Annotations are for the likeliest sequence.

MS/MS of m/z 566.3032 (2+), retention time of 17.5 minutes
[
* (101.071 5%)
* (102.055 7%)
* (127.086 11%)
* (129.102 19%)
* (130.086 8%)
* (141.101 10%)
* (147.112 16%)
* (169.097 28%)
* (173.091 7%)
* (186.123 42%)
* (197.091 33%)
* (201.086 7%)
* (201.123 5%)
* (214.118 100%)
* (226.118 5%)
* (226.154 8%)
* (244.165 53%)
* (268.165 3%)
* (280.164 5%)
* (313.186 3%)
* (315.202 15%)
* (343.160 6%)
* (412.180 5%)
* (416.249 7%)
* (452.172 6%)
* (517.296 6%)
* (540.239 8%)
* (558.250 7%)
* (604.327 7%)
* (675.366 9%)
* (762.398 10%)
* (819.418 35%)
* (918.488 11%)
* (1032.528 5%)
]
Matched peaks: 129.102 (y1-H2O+), 130.086 (y1-NH3+), 147.112 (y1+), 226.154 (y2-H2O+), 244.165 (y2+), 315.202 (y3+), 416.249 (y4+), 517.296 (y5+), 604.327 (y6+), 675.366 (y7+), 918.488 (y10+)
Assignment: GRAATASTTAPK
Match probability: 90%
Modifications: none
Monoisotopic mass: 1130.6044 Da
Error: -11.1 ppm
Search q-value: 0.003
From protein: Ig-like domain-containing protein (H9GZT5)
Position in protein: 92-103
Organism: Equus caballus
Measured neutral mass: 1130.592 Da
Cleavage: one end was not made by the enzyme
Stretches of unproven order: G1-R2, A3-T5

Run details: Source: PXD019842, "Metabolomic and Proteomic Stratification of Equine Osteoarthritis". The sample was obtained from Equus caballus. Conditions of this sample: material: synovial fluid; extract: ProteoMiner depleted. Peptides were produced with trypsin as the protease. What were the spectra measured on? Q Exactive.